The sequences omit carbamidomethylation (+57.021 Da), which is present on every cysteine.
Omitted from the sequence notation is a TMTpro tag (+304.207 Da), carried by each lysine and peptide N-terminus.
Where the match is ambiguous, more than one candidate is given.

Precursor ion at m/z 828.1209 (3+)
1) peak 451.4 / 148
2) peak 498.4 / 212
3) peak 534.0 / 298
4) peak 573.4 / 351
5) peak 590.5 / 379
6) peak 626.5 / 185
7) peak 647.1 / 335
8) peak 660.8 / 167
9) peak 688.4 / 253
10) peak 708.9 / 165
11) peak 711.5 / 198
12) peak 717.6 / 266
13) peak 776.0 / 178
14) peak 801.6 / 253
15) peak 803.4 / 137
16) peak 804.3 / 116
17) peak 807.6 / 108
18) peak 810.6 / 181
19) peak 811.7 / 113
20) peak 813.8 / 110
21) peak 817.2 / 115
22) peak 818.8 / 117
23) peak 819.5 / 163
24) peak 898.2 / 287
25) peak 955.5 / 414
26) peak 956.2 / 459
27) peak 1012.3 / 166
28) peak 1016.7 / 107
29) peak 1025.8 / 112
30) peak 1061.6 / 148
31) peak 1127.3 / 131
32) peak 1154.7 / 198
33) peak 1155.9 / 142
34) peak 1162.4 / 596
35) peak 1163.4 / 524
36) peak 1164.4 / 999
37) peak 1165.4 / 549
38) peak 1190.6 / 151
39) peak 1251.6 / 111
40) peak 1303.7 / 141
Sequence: EKEAILEEEDDLWVR 99%
PTMs: only the fixed ones
Calculated mass: 2481.3248 Da
Error: +6.5 ppm
Bond coverage: 11 of 14
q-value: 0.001
Protein match: Syntaxin-binding protein 3 (STXBP3, O00186)
Protein positions: 277-291
Precursor neutral mass: 2481.341 Da
Residues whose order the peaks leave open: E1-E3, W13-V14
Peak identities:
mz,ion
955.5,b11²⁺
590.5,b5²⁺
573.4,y4
647.1,b6²⁺
534.0,b4²⁺
898.2,b10²⁺
688.4,y5
498.4,b3²⁺
711.5,b7²⁺
1154.7,b14²⁺
776.0,b8²⁺
1012.3,b12²⁺
708.9,y11²⁺
1190.6,y9
1061.6,y8
1303.7,y10
803.4,y6

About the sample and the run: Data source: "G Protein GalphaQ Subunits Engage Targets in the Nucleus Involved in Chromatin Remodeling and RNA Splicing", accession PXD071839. Origin (species): Homo sapiens. Sample details: strain: HEK293A; material: cells; extract: streptavidin pulldown of biotinylated proteins; multiplexed conditions: Galphaq(Q209L)-TurboID, Galphaq(wild type)-TurboID, TurboID-CaaX control. Proteolysis was carried out with trypsin. How were the spectra acquired? On Orbitrap Fusion, using CID. The fragment scans are low resolution (about ±0.5 m/z).